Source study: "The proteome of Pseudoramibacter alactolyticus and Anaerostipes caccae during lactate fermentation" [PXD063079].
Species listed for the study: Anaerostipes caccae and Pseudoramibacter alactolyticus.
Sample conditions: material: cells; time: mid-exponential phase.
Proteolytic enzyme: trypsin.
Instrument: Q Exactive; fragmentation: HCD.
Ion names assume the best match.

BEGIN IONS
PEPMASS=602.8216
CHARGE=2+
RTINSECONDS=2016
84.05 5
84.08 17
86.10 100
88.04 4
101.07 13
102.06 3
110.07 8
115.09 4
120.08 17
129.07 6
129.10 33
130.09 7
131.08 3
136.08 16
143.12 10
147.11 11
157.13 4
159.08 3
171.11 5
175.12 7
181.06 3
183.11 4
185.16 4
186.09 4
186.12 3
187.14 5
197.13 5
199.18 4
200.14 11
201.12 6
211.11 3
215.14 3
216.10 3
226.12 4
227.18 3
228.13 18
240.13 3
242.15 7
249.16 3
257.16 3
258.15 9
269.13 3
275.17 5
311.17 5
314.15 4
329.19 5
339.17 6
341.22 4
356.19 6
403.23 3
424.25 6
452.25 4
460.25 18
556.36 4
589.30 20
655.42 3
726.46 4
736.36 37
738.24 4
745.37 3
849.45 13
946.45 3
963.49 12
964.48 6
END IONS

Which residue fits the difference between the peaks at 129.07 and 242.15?
Delta = 113.08; match: leucine or isoleucine (L/I) (residue mass 113.08).

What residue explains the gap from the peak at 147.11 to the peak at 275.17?
Observed 128.06, residue mass 128.06, matched to glutamine (Q).

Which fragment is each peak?
147.11 (y1), 275.17 (y2), 403.23 (y4), 460.25 (y5), 589.30 (y6), 736.36 (y7), 849.45 (y8), 963.49 (y9), 129.07 (b2), 242.15 (b3), 356.19 (b4), 129.10 (y1-H2O), 130.09 (y1-NH3), 257.16 (y2-H2O), 258.15 (y2-NH3), 339.17 (b4-NH3), 452.25 (b5-NH3), 101.07 (a2), 186.09 (internal GGA), 200.14 (internal LN-CO), 228.13 (internal LN), 314.15 (internal GGAQ), 341.22 (internal LNL), 84.05 (immonium E-H2O), 84.08 (immonium K-NH3), 86.10 (immonium L/I), 102.06 (immonium E), 120.08 (immonium F)

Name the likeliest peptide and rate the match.
GALNLFEGGAQK (near certain)

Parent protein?
Tail sheath protein subtilisin-like domain-containing protein (ANACAC_00611, B0MAN6, Anaerostipes caccae), residues 71 to 82.

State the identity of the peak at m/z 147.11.
That's y1 at m/z 147.11, in other words the last residue (K), charge 1+.